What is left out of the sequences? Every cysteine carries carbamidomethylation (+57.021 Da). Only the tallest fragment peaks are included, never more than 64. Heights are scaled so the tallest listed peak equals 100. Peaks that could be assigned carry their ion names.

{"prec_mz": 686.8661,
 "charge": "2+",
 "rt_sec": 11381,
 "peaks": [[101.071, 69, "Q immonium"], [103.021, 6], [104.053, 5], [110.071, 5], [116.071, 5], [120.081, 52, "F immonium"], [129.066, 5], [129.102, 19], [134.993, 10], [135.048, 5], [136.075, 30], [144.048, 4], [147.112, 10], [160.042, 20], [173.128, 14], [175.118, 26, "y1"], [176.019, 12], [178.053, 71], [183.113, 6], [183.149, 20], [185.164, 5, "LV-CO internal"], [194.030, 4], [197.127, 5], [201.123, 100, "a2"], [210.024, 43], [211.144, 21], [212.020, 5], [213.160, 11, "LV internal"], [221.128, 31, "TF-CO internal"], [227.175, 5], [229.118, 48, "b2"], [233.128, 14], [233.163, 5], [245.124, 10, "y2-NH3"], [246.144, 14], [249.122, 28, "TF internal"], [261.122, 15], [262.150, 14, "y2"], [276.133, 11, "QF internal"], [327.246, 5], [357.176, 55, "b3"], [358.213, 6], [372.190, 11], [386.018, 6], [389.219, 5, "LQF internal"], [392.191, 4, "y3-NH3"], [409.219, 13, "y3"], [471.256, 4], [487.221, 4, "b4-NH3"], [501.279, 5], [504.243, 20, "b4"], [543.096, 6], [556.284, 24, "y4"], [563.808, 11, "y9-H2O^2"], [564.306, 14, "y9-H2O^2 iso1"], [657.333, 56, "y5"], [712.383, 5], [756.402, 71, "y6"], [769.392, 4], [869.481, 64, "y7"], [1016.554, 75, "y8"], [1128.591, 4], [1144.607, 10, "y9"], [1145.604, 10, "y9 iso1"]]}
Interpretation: DLQFLVTFFSR (99%)
Modified residues: none
Monoisotopic mass: 1371.7187 Da
Precursor error: -0.8 ppm
Backbone bonds with an ion: 9 of 10
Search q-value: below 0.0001
From protein: UPF0598 protein C8orf82 homolog (Q8VE95)
Stretches of unproven order: D1-L2

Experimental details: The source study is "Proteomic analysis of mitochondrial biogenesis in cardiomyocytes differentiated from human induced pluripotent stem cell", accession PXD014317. Organisms in this study: Homo sapiens and Mus musculus. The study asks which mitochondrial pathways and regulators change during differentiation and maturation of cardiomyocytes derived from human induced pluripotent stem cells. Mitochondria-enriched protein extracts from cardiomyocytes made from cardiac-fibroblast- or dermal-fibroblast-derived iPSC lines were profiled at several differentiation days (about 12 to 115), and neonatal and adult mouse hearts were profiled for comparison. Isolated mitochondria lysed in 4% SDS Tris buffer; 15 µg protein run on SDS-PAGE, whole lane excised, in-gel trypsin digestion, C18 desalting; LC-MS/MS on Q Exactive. Conditions of this sample: material: heart; time: adult (90 days); extract: mitochondria-enriched protein extract. Digestion of the proteins employed trypsin. Spectra from Q Exactive.